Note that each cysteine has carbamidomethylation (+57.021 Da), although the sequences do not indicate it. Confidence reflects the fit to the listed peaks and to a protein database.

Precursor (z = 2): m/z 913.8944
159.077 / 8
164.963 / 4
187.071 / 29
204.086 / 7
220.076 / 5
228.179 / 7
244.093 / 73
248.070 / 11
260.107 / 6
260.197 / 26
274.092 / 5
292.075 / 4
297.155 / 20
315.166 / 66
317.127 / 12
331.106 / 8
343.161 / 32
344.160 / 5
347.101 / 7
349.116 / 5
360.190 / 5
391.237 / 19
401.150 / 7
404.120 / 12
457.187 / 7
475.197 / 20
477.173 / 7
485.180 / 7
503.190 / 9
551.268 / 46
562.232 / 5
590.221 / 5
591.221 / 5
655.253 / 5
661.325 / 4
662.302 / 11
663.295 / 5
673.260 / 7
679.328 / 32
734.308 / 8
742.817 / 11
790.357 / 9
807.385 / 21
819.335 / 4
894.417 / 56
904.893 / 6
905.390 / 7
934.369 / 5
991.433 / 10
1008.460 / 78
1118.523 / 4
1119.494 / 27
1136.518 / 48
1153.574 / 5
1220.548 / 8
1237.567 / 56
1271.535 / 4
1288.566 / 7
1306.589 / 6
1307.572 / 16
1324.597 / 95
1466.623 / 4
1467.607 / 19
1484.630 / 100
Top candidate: GEGVCSTQNSQQCMLK, probability 99%
Chemical formula: C70H119N23O28S3 | Error: -0.8 ppm | Source protein: Acrosomal vesicle protein 1 (ACRV1, A0A3Q2I040) | Residues: 133-148 | Species: Equus caballus | Neutral mass: 1825.774 Da | Order not shown by the fragments: G1-E2, L15-K16
Annotated peaks: {"y2": 260.197, "y3": 391.237, "y4": 551.268, "y5": 679.328, "y6": 807.385, "y7": 894.417, "y8": 1008.460, "y9": 1136.518, "y10": 1237.567, "y11": 1324.597, "y12": 1484.630, "y12++": 742.817, "b2": 187.071, "b3": 244.093, "b4": 343.161, "b5": 503.190, "b6": 590.221, "b8": 819.335, "y5-NH3": 662.302, "y6-NH3": 790.357, "y8-NH3": 991.433, "y9-NH3": 1119.494, "y10-NH3": 1220.548, "y11-H2O": 1306.589, "y11-NH3": 1307.572, "y12-H2O": 1466.623, "y12-NH3": 1467.607, "y12-NH3++": 734.308, "b5-H2O": 485.180, "b7-H2O": 673.260, "a2": 159.077, "a4": 315.166, "a5": 475.197, "a6": 562.232, "precursor-H2O++": 904.893, "precursor-NH3++": 905.390, "internal CS-CO": 220.076, "internal CS": 248.070, "internal VC": 260.107, "internal GVC": 317.127, "internal CST-H2O": 331.106, "internal CST": 349.116, "internal CSTQ": 477.173}

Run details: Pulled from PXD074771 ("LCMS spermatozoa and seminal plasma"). This one is from Equus caballus. Conditions of this sample: material: seminal plasma. Digested with trypsin. The instrument in this experiment was Q Exactive HF; ions were fragmented by HCD.